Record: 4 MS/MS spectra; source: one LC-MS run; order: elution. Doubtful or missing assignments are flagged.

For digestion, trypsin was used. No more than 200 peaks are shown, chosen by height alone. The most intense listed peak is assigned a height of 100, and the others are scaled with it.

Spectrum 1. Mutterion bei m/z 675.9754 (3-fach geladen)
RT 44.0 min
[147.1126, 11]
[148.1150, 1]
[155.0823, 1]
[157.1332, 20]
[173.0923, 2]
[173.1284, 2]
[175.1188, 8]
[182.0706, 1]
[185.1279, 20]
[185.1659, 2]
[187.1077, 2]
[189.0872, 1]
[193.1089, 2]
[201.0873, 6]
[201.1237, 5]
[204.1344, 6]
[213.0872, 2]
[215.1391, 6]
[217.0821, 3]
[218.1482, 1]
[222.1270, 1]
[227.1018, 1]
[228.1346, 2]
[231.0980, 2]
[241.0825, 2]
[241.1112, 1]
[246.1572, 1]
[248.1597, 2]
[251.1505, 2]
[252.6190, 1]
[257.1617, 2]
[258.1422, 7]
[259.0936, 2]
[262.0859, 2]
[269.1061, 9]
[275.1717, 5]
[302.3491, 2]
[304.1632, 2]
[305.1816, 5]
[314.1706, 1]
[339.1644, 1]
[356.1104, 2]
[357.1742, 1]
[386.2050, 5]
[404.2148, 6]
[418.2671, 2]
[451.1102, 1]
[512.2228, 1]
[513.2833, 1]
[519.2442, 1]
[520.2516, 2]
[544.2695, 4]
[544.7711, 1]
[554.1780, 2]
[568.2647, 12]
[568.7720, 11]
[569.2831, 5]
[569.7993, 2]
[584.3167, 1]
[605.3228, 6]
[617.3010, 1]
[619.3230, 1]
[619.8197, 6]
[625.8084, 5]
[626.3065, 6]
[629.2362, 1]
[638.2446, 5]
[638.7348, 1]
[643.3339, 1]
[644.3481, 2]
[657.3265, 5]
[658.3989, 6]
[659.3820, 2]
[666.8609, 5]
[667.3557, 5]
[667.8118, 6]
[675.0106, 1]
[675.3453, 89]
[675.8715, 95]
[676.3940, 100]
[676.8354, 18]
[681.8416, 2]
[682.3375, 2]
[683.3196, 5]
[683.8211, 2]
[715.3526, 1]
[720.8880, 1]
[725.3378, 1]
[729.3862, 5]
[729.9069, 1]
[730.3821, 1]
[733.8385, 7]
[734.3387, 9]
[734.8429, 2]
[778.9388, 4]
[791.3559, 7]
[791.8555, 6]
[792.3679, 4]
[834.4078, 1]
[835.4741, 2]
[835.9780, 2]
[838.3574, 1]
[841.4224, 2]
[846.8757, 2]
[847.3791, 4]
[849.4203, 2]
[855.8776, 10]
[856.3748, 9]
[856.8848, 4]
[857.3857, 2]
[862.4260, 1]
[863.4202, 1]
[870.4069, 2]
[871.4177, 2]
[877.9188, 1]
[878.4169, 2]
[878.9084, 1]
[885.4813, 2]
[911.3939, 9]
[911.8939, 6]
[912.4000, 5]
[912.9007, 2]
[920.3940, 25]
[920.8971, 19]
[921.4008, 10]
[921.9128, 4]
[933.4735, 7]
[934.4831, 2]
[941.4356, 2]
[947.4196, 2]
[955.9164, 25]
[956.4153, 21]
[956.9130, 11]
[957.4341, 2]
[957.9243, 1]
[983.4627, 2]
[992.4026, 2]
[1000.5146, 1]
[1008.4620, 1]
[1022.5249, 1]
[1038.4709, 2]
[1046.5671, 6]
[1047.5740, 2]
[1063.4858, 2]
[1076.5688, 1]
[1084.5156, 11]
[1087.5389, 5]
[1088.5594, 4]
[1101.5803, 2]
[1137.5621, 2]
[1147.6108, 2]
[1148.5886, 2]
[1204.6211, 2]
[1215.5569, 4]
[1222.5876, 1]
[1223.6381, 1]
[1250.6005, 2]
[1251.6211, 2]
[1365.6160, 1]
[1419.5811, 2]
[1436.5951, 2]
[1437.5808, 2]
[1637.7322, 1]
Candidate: IAEEDTDYSDRPLDEQK selected as M+2 [confident]
Interpreted peaks: y1 at 147.1126, y1 iso1 at 148.1150, a2 at 157.1332, internal-AE-28 at 173.0923, b2 at 185.1279, internal-DT-28 at 189.0872, internal-AE at 201.0873, internal-DT at 217.0821, internal-EE-28 at 231.0980, internal-EE-18 at 241.0825, y2-18 at 257.1617, y2-17 at 258.1422, internal-EE at 259.0936, y2 at 275.1717, b3 at 314.1706, y3-18 at 386.2050, y3 at 404.2148, y4 at 519.2442, y4 iso1 at 520.2516, y9^2 at 544.2695, y9^2 iso1 at 544.7711, y10^2 at 625.8084, y10^2 iso1 at 626.3065, y11^2 at 683.3196, y11^2 iso1 at 683.8211, y12-17^2 at 725.3378, y6 at 729.3862, y12^2 at 733.8385, y12^2 iso1 at 734.3387, y12^2 iso2 at 734.8429, y13^2 at 791.3559, y13^2 iso1 at 791.8555, y14-18^2 at 846.8757, y14-18^2 iso1 at 847.3791, y14^2 at 855.8776, y14^2 iso1 at 856.3748, y7 at 885.4813, y15-18^2 at 911.3939, y15-18^2 iso1 at 911.8939, y15-18^2 iso2 at 912.4000, y15-18^2 iso3 at 912.9007, y15^2 at 920.3940, y15^2 iso1 at 920.8971, y15^2 iso2 at 921.4008, y16^2 at 955.9164, y16^2 iso1 at 956.4153, y16^2 iso2 at 956.9130, y8 at 1000.5146, y9 at 1087.5389, y10 at 1250.6005, y11 at 1365.6160

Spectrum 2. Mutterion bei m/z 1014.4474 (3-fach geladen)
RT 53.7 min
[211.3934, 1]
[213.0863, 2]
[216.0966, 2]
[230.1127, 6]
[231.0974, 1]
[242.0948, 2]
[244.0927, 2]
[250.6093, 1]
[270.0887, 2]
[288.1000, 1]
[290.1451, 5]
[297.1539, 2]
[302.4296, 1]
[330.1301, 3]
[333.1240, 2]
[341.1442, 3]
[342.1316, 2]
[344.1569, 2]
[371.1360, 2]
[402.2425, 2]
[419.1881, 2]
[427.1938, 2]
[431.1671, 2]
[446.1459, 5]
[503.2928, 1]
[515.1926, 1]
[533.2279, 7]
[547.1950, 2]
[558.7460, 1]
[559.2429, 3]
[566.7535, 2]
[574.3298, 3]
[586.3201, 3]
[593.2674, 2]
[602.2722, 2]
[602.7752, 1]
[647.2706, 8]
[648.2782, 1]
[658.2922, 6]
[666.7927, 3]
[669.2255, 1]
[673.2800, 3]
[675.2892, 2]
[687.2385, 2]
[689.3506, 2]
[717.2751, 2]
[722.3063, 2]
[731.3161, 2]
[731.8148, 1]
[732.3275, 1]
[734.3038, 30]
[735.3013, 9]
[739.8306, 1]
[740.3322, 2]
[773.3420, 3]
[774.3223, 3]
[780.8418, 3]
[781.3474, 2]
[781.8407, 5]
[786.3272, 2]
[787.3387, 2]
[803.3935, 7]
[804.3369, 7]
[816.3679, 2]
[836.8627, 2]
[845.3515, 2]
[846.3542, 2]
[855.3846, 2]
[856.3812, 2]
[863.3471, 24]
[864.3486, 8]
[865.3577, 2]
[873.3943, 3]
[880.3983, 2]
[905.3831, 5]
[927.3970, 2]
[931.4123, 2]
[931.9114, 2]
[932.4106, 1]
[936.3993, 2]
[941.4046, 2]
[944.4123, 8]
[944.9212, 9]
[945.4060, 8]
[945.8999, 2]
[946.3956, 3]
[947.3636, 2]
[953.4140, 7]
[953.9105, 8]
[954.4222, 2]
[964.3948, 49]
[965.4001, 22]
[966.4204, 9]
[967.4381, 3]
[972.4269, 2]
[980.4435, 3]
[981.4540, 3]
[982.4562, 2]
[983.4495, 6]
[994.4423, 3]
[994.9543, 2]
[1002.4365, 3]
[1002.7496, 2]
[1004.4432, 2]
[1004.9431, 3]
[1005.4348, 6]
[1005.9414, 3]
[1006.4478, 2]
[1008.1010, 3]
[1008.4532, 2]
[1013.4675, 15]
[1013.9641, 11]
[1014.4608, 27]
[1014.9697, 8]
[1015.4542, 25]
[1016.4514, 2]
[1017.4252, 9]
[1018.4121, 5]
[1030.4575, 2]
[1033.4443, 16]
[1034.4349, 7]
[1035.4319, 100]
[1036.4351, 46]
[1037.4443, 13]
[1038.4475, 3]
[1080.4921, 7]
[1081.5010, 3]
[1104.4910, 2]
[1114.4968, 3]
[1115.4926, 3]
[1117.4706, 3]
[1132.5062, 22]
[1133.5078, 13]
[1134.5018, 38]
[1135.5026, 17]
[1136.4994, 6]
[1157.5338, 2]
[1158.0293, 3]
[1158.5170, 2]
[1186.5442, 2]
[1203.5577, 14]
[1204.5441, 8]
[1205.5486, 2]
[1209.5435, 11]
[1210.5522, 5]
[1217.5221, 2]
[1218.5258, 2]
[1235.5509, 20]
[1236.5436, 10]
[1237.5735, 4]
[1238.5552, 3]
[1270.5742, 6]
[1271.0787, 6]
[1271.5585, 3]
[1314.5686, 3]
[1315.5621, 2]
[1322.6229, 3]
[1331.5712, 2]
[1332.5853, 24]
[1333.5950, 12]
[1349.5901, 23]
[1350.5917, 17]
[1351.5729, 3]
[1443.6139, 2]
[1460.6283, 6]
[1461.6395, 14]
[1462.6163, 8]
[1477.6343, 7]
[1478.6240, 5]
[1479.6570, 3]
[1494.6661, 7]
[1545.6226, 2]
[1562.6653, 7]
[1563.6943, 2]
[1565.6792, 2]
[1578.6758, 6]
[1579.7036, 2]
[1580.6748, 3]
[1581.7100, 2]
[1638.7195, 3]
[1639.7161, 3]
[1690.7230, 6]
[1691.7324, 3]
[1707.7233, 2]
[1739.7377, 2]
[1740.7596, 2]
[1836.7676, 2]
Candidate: SDNETKETQVAEETQNTVATESNNEDR selected as M+2 [confident]
Interpreted peaks: internal-ET-18 at 213.0863, internal-NT at 216.0966, internal-TQ at 230.1127, internal-ET at 231.0974, internal-NE at 244.0927, y2 at 290.1451, internal-AEE at 330.1301, internal-TQN at 344.1569, y3 at 419.1881, b4 at 446.1459, y4 at 533.2279, b5 at 547.1950, y10-18^2 at 558.7460, y10-17^2 at 559.2429, b10^2 at 566.7535, b11-18^2 at 593.2674, b11^2 at 602.2722, b11^2 iso1 at 602.7752, y5 at 647.2706, y5 iso1 at 648.2782, b12-17^2 at 658.2922, b12^2 at 666.7927, b6 at 675.2892, y6-17 at 717.2751, b13-18^2 at 722.3063, b13^2 at 731.3161, b13^2 iso1 at 731.8148, y6 at 734.3038, y6 iso1 at 735.3013, b14-17^2 at 773.3420, y14-18^2 at 780.8418, y14-18^2 iso1 at 781.3474, b14^2 at 781.8407, b7-18 at 786.3272, b7 at 804.3369, b15-18^2 at 836.8627, y7-18 at 845.3515, y7-18 iso1 at 846.3542, y7 at 863.3471, y7 iso1 at 864.3486, y7 iso2 at 865.3577, b8 at 905.3831, b17-18^2 at 944.4123, b17-18^2 iso1 at 944.9212, y8-18 at 946.3956, y8-17 at 947.3636, b17^2 at 953.4140, b17^2 iso1 at 953.9105, y8 at 964.3948, y8 iso1 at 965.4001, b18-17^2 at 994.4423, parent-17^3 at 1008.1010, y9-18 at 1017.4252, y9-17 at 1018.4121, b9 at 1033.4443, y9 at 1035.4319, y9 iso1 at 1036.4351, y9 iso2 at 1037.4443, y9 iso3 at 1038.4475, b20-17^2 at 1080.4921, b10-18 at 1114.4968, b10-17 at 1115.4926, y10-17 at 1117.4706, b10 at 1132.5062, b10 iso1 at 1133.5078, y10 at 1134.5018, y10 iso1 at 1135.5026, y10 iso2 at 1136.4994, b11 at 1203.5577, y11-18 at 1217.5221, y11-18 iso1 at 1218.5258, y11 at 1235.5509, y11 iso1 at 1236.5436, y22-17^2 at 1238.5552, b12-18 at 1314.5686, b12-18 iso1 at 1315.5621, y12-18 at 1331.5712, b12 at 1332.5853, b12 iso1 at 1333.5950, y12 at 1349.5901, y12 iso1 at 1350.5917, b13-18 at 1443.6139, y13-17 at 1460.6283, b13 at 1461.6395, y13 at 1477.6343, b14-17 at 1545.6226, b14 at 1562.6653, y14 at 1578.6758, b15 at 1690.7230, b15 iso1 at 1691.7324, y15 at 1707.7233, y16 at 1836.7676

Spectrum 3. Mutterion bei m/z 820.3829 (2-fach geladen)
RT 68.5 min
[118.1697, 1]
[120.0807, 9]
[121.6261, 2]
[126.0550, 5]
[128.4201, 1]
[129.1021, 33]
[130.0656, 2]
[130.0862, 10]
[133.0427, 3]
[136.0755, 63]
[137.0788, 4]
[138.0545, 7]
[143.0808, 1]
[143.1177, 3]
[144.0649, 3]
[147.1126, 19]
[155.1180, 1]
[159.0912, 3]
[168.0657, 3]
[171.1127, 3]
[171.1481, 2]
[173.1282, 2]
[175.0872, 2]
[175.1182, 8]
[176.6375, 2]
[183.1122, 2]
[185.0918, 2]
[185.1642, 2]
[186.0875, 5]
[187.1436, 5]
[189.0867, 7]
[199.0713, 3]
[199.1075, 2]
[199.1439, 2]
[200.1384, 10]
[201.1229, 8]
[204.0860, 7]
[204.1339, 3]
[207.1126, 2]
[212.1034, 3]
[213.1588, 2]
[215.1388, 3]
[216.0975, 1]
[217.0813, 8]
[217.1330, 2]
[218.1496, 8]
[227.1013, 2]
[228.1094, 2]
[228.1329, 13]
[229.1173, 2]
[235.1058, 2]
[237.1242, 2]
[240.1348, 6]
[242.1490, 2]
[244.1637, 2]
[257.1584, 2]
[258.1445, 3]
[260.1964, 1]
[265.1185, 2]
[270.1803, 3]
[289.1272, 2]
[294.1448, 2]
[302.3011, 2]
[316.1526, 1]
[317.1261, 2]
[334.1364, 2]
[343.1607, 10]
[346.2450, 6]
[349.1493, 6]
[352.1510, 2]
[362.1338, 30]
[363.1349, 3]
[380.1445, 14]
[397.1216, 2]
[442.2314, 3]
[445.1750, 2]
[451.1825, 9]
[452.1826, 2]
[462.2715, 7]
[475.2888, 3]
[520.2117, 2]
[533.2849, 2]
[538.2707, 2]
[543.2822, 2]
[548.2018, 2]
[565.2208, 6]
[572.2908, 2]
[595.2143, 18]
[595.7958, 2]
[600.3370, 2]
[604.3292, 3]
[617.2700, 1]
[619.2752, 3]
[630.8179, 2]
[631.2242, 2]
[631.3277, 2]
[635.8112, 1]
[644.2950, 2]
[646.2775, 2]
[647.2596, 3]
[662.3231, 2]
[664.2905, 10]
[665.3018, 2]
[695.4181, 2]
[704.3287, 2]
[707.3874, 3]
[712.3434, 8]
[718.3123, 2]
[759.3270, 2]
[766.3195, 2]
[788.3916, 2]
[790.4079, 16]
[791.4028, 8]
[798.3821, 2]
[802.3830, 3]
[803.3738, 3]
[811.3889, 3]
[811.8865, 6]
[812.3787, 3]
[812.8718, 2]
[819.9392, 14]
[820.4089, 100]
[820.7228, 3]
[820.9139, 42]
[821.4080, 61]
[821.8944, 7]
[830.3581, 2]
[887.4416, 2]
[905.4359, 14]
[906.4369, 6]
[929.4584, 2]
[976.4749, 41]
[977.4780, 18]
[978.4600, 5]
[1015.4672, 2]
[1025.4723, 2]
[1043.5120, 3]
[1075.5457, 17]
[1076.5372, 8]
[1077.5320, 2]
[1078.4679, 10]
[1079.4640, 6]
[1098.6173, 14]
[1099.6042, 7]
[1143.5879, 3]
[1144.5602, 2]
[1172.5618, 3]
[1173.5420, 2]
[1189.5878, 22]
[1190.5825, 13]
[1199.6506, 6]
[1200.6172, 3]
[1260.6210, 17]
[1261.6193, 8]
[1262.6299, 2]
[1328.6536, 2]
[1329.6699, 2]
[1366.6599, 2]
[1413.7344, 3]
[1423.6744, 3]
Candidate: unknown

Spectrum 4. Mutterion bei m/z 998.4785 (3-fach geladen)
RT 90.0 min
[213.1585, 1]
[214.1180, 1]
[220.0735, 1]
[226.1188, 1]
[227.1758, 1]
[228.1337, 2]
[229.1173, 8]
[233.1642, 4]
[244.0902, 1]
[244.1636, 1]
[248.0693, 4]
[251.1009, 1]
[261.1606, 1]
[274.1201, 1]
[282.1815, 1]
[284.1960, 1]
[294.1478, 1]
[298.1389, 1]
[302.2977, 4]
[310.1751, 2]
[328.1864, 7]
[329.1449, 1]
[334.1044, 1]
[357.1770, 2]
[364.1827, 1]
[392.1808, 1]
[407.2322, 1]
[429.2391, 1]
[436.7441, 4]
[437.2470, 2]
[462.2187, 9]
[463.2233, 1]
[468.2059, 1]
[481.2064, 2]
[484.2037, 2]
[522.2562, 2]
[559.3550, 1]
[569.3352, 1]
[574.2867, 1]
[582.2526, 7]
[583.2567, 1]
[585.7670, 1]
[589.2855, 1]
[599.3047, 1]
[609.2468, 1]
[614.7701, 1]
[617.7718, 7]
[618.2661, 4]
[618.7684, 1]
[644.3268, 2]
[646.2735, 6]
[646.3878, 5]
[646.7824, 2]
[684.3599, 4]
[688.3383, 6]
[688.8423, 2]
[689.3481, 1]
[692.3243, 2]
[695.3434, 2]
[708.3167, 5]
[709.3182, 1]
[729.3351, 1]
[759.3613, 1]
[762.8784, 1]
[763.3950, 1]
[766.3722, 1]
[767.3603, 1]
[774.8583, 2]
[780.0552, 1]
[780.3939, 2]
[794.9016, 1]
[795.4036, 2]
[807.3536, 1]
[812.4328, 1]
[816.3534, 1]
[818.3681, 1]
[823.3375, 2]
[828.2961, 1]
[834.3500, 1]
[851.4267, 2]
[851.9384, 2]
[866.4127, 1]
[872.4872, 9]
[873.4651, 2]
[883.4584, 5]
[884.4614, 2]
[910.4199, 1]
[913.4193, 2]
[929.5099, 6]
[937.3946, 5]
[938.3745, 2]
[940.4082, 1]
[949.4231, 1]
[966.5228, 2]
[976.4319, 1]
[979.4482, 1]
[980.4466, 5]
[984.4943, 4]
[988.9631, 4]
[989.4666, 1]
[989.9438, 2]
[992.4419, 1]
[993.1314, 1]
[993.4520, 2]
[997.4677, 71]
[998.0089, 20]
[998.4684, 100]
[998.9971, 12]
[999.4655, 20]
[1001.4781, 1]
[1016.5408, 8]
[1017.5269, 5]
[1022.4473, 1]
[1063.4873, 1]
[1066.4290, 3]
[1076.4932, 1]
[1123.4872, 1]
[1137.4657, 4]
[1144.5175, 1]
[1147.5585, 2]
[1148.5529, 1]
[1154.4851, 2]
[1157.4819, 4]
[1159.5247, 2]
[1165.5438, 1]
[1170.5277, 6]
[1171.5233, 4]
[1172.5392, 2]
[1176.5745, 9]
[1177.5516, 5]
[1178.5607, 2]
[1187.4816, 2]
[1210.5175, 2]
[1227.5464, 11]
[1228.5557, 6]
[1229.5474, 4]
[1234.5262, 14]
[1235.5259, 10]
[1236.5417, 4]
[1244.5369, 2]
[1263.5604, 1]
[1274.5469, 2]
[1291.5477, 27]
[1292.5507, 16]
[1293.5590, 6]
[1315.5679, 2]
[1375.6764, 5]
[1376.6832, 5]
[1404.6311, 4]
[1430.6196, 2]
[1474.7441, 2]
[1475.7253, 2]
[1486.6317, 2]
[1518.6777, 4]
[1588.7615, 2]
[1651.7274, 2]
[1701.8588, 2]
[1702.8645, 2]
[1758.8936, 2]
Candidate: AKQQLDAGATYLDVNIGPAENDGEDLM(ox)K selected as M+1 [confident]
Interpreted peaks: internal-GPA at 226.1188, internal-DAG at 244.0902, y2 at 294.1478, internal-PAE at 298.1389, internal-LDV at 328.1864, internal-DVN at 329.1449, internal-QLD at 357.1770, internal-YLD at 392.1808, y3 at 407.2322, y4 at 522.2562, b5 at 569.3352, b11^2 at 574.2867, y11-64^2 at 585.7670, y11-17^2 at 609.2468, y11^2 at 617.7718, y12^2 at 646.2735, b6 at 684.3599, b13^2 at 688.3383, b13^2 iso1 at 688.8423, b13^2 iso2 at 689.3481, y6 at 708.3167, y6 iso1 at 709.3182, b15^2 at 794.9016, b8-17 at 795.4036, b8 at 812.4328, y7 at 823.3375, b16^2 at 851.4267, b9 at 883.4584, b9 iso1 at 884.4614, y8 at 937.3946, b10 at 984.4943, y9 at 1066.4290, y10 at 1137.4657, b11 at 1147.5585, b11 iso1 at 1148.5529, y11-64 at 1170.5277, y11-64 iso1 at 1171.5233, b24-17^2 at 1227.5464, y11 at 1234.5262, y11 iso1 at 1235.5259, y12 at 1291.5477, y12 iso1 at 1292.5507, y12 iso2 at 1293.5590, b13 at 1375.6764, b13 iso1 at 1376.6832, y13 at 1404.6311, b14 at 1474.7441, y14 at 1518.6777, b15 at 1588.7615, b16 at 1701.8588, b16 iso1 at 1702.8645, b17 at 1758.8936